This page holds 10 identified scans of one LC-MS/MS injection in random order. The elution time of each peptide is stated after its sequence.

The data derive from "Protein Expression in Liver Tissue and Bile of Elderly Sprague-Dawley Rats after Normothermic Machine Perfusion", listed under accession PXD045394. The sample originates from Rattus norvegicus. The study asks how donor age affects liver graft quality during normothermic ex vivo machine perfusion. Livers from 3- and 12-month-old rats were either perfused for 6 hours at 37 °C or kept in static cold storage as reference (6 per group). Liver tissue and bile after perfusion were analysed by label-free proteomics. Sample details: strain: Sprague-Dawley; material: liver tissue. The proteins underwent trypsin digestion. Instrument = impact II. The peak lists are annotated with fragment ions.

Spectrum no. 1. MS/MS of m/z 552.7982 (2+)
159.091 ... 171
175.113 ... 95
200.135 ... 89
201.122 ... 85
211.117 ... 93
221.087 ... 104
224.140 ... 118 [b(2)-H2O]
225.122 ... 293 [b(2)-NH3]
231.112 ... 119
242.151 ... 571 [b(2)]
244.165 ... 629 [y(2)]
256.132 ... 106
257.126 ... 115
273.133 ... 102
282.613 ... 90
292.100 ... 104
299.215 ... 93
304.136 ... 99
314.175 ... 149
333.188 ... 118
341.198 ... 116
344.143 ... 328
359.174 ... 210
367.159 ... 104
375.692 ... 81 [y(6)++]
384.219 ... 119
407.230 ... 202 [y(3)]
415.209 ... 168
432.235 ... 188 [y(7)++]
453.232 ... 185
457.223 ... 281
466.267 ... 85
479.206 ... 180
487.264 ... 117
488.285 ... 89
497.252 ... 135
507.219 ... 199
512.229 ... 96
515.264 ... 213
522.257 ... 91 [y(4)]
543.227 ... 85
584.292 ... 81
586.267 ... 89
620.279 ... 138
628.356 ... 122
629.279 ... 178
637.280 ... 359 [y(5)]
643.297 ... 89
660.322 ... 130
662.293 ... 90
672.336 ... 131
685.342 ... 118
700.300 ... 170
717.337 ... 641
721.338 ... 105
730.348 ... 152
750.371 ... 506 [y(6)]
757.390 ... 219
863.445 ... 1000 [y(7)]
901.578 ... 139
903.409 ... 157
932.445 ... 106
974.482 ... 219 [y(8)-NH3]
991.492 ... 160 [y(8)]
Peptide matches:
1. IQLLDDYPK [99%]
RT (min): 53.5

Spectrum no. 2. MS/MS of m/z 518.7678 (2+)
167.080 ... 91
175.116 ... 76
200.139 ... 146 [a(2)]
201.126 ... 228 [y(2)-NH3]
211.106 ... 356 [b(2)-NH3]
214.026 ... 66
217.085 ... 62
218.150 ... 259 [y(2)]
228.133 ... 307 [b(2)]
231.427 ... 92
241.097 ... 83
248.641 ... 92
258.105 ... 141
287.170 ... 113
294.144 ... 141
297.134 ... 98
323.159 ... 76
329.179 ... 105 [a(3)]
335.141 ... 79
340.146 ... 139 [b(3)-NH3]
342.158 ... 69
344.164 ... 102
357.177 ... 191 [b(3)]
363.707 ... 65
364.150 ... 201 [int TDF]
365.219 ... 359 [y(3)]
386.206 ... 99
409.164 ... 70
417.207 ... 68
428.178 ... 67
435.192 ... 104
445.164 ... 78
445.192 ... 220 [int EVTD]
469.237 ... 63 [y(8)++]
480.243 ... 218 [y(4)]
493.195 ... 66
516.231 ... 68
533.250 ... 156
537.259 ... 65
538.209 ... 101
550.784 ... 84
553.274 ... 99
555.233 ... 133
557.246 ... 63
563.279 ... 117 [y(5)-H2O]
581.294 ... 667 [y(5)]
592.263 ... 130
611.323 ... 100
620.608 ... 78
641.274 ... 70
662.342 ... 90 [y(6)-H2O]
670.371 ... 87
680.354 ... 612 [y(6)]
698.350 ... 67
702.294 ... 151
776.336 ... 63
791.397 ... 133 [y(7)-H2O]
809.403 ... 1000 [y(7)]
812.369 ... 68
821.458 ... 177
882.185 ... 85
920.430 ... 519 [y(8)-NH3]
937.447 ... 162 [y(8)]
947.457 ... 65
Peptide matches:
1. VQEVTDFAK [99%]
RT (min): 32.3

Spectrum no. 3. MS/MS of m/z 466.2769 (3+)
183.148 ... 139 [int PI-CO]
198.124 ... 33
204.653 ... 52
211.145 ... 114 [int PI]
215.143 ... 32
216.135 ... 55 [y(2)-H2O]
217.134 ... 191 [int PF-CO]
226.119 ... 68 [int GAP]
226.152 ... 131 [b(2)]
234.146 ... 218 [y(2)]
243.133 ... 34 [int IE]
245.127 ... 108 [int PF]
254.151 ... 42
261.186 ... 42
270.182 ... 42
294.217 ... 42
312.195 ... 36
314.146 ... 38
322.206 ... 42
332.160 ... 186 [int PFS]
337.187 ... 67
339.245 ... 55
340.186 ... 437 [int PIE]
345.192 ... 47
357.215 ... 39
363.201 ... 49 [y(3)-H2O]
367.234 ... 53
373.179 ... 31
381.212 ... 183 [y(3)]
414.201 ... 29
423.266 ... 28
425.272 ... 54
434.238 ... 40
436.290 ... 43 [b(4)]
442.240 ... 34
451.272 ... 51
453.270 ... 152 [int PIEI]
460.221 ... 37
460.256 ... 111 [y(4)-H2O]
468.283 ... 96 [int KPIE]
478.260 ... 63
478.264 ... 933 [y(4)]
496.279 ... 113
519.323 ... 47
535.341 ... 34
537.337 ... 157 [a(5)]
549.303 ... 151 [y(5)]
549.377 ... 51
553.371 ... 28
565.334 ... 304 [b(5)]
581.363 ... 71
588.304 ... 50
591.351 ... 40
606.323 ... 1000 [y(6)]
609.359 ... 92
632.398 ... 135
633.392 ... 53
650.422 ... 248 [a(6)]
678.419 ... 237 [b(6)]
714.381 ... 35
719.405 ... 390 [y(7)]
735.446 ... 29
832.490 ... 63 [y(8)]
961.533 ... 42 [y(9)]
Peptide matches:
1. PKPIEIIGAPFSK [99%]
RT (min): 57.3

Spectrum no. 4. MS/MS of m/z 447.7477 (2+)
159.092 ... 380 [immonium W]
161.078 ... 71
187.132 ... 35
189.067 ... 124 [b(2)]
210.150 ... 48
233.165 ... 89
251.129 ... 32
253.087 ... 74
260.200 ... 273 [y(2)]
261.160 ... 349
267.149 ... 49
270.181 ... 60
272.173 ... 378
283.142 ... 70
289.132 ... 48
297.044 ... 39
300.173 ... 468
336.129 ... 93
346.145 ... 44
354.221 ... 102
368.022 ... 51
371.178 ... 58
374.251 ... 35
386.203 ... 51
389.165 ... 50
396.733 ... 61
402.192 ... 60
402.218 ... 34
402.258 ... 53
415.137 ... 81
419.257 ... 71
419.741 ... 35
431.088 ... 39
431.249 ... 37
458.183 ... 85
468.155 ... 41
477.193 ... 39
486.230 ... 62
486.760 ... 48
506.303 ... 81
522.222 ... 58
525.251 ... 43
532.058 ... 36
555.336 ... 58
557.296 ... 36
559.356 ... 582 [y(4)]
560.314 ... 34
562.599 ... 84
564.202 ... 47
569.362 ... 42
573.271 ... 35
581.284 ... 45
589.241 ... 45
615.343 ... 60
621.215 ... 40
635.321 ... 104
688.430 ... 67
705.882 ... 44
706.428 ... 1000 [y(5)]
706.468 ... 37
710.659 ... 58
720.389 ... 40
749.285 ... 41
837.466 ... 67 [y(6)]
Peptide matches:
1. GMFLWIK [85%]
RT (min): 73.8

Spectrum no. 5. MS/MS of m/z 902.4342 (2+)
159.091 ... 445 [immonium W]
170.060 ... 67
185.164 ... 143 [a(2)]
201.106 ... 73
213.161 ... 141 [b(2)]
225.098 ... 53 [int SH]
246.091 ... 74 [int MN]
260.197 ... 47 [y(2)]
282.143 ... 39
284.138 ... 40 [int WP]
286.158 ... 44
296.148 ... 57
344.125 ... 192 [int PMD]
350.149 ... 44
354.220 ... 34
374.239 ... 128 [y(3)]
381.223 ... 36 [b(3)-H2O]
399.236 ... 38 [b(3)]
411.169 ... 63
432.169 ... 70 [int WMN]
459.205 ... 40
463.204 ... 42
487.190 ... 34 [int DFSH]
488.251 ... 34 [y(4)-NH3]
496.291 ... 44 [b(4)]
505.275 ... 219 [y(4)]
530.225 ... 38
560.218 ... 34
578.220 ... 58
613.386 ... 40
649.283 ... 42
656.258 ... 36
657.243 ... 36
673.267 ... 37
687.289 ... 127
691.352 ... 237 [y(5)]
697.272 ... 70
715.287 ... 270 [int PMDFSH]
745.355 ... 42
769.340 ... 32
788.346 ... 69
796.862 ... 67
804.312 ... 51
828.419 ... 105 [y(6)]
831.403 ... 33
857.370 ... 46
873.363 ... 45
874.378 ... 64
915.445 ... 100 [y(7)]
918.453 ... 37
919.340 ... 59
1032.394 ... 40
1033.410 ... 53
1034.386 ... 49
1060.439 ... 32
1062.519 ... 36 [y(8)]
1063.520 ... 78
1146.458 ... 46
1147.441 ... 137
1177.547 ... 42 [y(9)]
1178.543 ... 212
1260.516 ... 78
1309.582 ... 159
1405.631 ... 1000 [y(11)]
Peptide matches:
1. LVWPMDFSHWMNIK [99%]
RT (min): 94.9

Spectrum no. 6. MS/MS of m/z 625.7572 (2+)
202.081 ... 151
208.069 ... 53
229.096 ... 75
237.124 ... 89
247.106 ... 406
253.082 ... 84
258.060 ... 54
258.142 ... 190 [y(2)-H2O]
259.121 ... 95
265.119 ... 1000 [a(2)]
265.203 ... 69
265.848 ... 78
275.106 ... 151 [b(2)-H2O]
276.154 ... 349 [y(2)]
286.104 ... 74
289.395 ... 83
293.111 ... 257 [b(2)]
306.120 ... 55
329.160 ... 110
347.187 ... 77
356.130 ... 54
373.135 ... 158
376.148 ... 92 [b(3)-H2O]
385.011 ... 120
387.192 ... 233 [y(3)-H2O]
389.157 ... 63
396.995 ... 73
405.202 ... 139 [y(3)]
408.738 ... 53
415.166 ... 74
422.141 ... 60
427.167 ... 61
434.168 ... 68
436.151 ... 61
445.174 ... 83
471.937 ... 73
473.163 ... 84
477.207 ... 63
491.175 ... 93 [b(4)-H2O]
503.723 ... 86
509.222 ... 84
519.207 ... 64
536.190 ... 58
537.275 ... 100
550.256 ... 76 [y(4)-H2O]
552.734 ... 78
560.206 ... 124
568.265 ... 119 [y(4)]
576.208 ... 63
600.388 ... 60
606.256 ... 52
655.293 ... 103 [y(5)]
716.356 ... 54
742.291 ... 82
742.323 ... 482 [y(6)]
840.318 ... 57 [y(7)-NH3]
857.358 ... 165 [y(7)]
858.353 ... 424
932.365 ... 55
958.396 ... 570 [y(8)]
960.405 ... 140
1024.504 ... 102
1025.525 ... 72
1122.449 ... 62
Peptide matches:
1. EYTDSSYEEK [99%]
RT (min): 19.0

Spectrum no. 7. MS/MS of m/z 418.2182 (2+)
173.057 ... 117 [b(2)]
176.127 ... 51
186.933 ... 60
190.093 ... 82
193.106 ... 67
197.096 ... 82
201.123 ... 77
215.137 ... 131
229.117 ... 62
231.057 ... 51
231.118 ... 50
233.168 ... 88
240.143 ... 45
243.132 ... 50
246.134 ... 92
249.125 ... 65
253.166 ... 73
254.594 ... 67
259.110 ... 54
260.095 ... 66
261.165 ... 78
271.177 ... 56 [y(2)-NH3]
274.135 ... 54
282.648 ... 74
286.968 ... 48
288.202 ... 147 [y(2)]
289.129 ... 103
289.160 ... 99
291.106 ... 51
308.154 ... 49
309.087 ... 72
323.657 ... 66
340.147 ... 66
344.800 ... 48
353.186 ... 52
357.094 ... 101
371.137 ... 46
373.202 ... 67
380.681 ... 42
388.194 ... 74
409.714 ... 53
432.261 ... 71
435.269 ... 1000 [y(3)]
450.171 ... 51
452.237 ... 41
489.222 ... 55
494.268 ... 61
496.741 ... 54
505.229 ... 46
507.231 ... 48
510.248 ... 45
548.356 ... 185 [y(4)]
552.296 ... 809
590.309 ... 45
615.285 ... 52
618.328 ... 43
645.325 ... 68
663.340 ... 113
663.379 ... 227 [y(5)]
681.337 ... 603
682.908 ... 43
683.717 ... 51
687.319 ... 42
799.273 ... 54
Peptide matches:
1. GDDIFLR [95%]
RT (min): 43.4

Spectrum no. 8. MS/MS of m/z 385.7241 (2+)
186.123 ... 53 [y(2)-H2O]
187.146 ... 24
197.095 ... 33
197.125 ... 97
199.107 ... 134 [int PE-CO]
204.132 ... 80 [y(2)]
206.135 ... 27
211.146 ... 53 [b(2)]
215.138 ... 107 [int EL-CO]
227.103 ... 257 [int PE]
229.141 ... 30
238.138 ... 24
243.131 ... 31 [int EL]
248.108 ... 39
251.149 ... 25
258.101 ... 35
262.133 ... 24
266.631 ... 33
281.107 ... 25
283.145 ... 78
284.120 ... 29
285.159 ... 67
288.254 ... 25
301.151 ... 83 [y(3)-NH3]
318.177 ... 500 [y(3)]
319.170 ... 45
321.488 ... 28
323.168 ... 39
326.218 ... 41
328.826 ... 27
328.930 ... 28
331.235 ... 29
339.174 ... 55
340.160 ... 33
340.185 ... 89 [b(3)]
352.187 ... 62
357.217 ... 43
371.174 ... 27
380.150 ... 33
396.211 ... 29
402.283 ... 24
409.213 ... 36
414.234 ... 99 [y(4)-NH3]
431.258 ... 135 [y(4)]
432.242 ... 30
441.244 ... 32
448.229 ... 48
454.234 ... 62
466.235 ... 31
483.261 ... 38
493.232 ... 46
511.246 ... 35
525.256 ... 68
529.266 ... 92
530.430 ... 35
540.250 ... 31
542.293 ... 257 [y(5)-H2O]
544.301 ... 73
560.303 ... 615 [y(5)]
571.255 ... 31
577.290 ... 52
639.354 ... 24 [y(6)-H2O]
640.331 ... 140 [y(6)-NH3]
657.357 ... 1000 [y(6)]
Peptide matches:
1. IPELNGK [99%]
RT (min): 23.4

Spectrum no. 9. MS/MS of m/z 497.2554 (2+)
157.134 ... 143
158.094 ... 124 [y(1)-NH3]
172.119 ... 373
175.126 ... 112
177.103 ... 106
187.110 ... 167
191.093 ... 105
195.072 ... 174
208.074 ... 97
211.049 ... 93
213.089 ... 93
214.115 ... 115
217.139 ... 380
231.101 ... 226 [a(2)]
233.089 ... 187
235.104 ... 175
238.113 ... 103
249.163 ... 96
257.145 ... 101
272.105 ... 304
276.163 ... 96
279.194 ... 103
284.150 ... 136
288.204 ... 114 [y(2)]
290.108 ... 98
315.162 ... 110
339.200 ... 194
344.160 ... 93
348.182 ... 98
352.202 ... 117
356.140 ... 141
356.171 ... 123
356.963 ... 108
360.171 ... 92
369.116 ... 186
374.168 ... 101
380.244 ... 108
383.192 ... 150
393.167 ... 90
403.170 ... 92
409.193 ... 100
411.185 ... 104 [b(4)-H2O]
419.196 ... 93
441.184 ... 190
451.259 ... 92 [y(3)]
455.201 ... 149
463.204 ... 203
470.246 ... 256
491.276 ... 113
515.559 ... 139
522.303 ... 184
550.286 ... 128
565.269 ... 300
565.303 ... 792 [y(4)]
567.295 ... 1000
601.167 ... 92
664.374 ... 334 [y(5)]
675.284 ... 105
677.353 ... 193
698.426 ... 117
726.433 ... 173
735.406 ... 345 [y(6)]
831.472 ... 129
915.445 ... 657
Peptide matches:
1. EEAVNYLR [99%]
RT (min): 31.8

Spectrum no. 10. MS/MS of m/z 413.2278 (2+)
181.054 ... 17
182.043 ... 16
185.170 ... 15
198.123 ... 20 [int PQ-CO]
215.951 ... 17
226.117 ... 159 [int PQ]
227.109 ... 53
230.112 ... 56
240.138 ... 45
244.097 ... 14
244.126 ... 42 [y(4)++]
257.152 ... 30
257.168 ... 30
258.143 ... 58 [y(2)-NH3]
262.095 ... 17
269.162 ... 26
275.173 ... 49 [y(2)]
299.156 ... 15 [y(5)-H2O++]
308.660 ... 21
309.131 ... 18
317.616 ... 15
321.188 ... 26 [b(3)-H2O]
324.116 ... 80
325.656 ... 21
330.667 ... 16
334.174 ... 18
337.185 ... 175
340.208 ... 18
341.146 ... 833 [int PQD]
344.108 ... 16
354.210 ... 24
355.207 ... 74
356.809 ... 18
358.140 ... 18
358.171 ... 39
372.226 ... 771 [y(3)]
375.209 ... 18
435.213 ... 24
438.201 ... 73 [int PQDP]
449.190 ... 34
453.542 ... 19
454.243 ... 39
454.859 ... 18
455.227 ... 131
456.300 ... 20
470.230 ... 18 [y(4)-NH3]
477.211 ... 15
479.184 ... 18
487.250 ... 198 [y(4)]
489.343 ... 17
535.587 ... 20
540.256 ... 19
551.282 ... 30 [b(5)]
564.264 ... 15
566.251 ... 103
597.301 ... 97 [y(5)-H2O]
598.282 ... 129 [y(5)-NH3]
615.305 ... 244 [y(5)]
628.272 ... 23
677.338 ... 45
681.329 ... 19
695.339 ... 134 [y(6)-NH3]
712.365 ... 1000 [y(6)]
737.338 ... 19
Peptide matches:
1. LPQDPQK [99%]
RT (min): 14.8